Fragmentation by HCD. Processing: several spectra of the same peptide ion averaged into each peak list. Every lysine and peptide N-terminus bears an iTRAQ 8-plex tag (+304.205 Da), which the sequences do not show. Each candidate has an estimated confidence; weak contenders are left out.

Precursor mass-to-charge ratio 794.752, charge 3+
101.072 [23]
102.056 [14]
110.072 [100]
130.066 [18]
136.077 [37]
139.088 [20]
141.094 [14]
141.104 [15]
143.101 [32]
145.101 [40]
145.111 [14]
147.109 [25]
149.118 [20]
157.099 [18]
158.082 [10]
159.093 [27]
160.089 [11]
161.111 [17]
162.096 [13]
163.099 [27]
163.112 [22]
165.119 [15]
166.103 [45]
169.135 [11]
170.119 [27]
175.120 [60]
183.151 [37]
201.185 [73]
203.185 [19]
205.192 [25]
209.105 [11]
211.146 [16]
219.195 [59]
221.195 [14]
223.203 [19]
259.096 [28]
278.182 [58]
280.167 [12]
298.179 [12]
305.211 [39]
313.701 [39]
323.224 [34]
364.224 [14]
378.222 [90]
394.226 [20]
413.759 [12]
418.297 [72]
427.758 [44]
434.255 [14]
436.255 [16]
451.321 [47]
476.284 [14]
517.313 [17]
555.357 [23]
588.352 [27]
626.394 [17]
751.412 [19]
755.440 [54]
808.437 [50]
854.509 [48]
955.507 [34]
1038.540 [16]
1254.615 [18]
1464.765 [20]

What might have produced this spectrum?
IHAEVPLSEM(ox)FGYATQLR, 0.99

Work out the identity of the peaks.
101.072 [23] imm. Q
102.056 [14] imm. E
110.072 [100] imm. H
130.066 [18] none
136.077 [37] imm. Y
139.088 [20] none
141.094 [14] none
141.104 [15] none
143.101 [32] none
145.101 [40] none
145.111 [14] none
147.109 [25] none
149.118 [20] none
157.099 [18] none
158.082 [10] none
159.093 [27] none
160.089 [11] none
161.111 [17] none
162.096 [13] none
163.099 [27] none
163.112 [22] none
165.119 [15] none
166.103 [45] none
169.135 [11] none
170.119 [27] none
175.120 [60] y1
183.151 [37] int(PL-28)
201.185 [73] none
203.185 [19] none
205.192 [25] none
209.105 [11] int(HA)
211.146 [16] int(PL)
219.195 [59] none
221.195 [14] none
223.203 [19] none
259.096 [28] none
278.182 [58] b2^2
280.167 [12] int(PLS-18)
298.179 [12] int(PLS)
305.211 [39] intact tag
313.701 [39] b3^2
323.224 [34] none
364.224 [14] none
378.222 [90] b4^2
394.226 [20] none
413.759 [12] none
418.297 [72] b1
427.758 [44] b5^2
434.255 [14] none
436.255 [16] none
451.321 [47] none
476.284 [14] b6^2
517.313 [17] y4
555.357 [23] b2
588.352 [27] y5
626.394 [17] b3
751.412 [19] y6
755.440 [54] b4
808.437 [50] y7
854.509 [48] b5
955.507 [34] y8
1038.540 [16] y9-64
1254.615 [18] y11-64
1464.765 [20] y13-64

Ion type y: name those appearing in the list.
y1, y4, y5, y6, y7 and y8.